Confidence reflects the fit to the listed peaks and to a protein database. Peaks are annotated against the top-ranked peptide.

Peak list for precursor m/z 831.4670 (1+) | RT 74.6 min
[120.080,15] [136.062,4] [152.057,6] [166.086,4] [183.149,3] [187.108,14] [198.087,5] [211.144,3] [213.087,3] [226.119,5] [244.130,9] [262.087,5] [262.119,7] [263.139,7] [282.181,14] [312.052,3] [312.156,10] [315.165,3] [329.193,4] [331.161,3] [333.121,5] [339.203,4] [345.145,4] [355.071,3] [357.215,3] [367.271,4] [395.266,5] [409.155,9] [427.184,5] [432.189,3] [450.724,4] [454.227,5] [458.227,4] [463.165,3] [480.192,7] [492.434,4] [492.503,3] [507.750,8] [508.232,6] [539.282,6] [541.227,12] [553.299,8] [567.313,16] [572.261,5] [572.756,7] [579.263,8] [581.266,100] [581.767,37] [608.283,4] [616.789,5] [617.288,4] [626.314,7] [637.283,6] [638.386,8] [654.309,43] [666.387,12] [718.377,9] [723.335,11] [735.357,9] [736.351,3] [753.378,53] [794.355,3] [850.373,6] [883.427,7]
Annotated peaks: y1 +F 166.086 | y7 718.377 | b2 +LP 211.144 | b3 +A 282.181 | b4 +L 395.266 | b6 +GD 567.313 | b7 +V 666.387 | a2 183.149 | a4 367.271 | a7 638.386 | F immonium 120.080
Top hit: LPALGDVF
ID confidence: strong, 90%
Formula: C40H62N8O11 | Monoisotopic mass: 830.4538 Da | Precursor error: +7.1 ppm | Explained intensity: 15% | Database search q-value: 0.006 | Protein match: Asparagine--tRNA ligase, cytoplasmic (NARS1, O43776) | Taxon: Homo sapiens | Observed mass: 830.460 Da

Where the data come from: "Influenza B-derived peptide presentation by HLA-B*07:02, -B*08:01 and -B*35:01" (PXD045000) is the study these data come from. This sample is of Homo sapiens origin. These are peptides measured without any protease digest. MS used: Q Exactive.